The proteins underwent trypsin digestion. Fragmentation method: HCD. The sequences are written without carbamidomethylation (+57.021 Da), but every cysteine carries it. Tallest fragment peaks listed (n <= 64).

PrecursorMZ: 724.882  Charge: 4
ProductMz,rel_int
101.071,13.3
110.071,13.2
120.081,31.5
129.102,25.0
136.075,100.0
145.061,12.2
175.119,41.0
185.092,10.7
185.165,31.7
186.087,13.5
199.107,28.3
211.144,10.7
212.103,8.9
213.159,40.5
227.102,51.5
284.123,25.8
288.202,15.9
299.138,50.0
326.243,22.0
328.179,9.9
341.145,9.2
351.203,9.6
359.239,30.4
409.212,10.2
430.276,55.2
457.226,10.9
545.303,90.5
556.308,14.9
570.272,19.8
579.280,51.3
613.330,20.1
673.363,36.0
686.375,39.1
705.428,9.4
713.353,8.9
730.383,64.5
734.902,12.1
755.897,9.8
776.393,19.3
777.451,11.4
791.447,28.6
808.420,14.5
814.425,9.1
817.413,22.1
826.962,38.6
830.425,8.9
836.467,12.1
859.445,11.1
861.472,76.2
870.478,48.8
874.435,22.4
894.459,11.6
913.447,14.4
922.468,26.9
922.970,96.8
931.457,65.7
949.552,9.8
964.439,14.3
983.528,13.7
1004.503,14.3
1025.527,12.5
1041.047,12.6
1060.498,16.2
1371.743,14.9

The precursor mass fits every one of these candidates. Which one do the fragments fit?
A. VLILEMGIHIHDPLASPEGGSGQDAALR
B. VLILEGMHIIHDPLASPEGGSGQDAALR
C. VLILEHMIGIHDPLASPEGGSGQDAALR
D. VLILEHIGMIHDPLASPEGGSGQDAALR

(C)

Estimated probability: 99%
Fragment matches:
y5: 545.30
b16-H2O++: 861.47
y10: 931.46
y7: 730.38
y4: 430.28
PE internal: 227.10
y12++: 579.28
b16++: 870.48
y1: 175.12
b2: 213.16
b12++: 686.38
b15++: 826.96
y6: 673.36
a2: 185.17
y3: 359.24
b14++: 791.45
PE-CO internal: 199.11
PEG internal: 284.12
y9: 874.44
y8: 817.41
b3: 326.24
y12-H2O++: 570.27
y11: 1060.50
y2: 288.20
b12: 1371.74
y10-H2O: 913.45
b18++: 983.53
GQ internal: 186.09
immonium Q: 101.07
immonium H: 110.07
GS internal: 145.06
b13++: 734.90
b7: 836.47
y10-H2O++: 457.23
PL internal: 211.14
SP internal: 185.09
y8++: 409.21
y6-H2O++: 328.18
b8: 949.55
b6: 705.43
PEGG internal: 341.15
y7-NH3: 713.35